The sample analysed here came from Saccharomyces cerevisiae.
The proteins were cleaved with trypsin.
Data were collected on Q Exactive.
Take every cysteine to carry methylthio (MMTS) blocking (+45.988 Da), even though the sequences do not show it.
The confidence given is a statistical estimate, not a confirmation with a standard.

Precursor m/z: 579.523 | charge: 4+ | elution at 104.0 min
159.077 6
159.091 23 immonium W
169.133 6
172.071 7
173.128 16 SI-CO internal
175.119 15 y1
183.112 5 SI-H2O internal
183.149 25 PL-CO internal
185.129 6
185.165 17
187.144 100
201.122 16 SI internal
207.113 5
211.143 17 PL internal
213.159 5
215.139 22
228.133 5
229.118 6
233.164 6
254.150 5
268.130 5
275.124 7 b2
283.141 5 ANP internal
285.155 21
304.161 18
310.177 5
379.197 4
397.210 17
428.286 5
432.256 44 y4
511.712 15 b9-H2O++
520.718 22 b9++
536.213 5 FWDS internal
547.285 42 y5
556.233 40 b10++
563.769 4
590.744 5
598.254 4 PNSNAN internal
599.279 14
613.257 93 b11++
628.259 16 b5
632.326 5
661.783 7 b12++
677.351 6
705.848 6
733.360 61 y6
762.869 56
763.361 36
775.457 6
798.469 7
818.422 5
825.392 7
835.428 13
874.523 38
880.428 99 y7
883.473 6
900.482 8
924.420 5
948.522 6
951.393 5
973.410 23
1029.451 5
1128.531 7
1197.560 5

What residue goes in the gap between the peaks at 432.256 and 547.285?
Peak-to-peak difference 115.029; matches aspartate (D), residue mass 115.027.

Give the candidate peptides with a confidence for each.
{"HHSEHPNSNANPLFWDSIGR": "very strong, 99%"}

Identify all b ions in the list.
b2, b5, b9, b10, b11 and b12.

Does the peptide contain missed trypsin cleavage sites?
None present.

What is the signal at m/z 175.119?
m/z 175.119 is due to y1, that is, the last residue (R), charge 1+.

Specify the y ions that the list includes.
y1, y4, y5, y6 and y7.